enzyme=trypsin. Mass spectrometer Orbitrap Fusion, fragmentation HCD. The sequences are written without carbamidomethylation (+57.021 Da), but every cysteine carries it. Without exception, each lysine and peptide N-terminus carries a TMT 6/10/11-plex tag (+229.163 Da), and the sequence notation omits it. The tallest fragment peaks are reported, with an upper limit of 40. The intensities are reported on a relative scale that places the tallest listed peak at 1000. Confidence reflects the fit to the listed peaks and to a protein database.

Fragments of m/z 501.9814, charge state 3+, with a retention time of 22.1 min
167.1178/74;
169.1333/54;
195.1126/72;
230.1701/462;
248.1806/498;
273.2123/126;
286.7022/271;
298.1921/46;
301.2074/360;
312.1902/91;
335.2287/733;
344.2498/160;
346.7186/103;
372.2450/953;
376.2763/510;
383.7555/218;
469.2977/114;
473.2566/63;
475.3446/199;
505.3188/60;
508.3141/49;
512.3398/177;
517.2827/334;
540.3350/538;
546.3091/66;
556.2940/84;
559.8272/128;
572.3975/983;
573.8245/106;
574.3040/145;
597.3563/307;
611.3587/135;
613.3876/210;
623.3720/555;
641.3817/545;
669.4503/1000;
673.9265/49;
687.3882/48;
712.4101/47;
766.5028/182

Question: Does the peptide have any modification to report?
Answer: Negative.

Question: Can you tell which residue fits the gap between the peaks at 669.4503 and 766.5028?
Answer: The separation is 97.0525, consistent with proline (P) at residue mass 97.0528.

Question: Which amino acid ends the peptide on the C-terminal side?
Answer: Lysine (K)

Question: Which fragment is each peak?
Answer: 376.28 y1; 475.34 y2; 572.40 y3; 286.70 y3²⁺; 669.45 y4; 335.23 y4²⁺; 766.50 y5; 383.76 y5²⁺; 301.21 b1; 372.25 b2; 469.30 b3; 540.34 b4; 641.38 b5; 623.37 b5-H2O; 273.21 a1; 344.25 a2; 512.34 a4; 613.39 a5; 167.12 internal-PP-CO; 195.11 internal-PP; 230.17 cleaved tag

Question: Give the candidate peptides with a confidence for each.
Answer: AAPATPPPPVK
Conf.: secure, 99%